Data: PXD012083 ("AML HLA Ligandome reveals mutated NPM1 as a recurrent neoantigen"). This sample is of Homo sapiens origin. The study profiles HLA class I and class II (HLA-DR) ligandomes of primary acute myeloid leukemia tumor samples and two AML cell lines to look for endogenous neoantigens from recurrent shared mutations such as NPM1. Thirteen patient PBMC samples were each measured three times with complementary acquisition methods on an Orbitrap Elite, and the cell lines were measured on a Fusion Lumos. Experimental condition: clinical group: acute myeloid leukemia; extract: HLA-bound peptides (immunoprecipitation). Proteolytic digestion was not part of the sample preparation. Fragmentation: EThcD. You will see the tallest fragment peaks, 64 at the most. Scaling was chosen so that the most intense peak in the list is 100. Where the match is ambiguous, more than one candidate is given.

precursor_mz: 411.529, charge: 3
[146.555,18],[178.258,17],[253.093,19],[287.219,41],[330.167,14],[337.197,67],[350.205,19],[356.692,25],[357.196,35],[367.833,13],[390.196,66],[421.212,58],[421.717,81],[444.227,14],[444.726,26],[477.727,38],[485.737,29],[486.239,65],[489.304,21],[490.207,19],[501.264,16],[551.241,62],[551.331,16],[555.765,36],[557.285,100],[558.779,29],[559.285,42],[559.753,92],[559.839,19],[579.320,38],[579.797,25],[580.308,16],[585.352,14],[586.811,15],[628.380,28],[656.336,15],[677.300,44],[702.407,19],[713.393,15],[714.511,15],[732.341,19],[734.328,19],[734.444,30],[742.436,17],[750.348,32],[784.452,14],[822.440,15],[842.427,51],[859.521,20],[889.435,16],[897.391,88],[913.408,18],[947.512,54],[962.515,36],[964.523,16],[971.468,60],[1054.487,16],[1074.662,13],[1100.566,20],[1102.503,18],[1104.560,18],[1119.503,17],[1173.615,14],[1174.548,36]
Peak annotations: {"y6": 750.348, "y7": 913.408, "z5": 677.300, "z6": 734.328, "z7": 897.391, "b7++": 477.727, "b8++": 551.241, "c2": 337.197, "c4": 557.285, "c5": 713.393, "c5++": 357.196, "c6": 842.427, "c6++": 421.717, "c7": 971.468, "c7++": 486.239, "c8++": 559.753, "y6-H2O": 732.341, "prec-CH4SO+++": 390.196}
Suggested sequence: YRYGREEM[Oxidation]L
Confidence: 0.99
PTMs: oxidation on M8
Calculated monoisotopic mass: 1231.5656 Da
Precursor neutral mass: 1231.565 Da
Stretches of unproven order: Y1-R2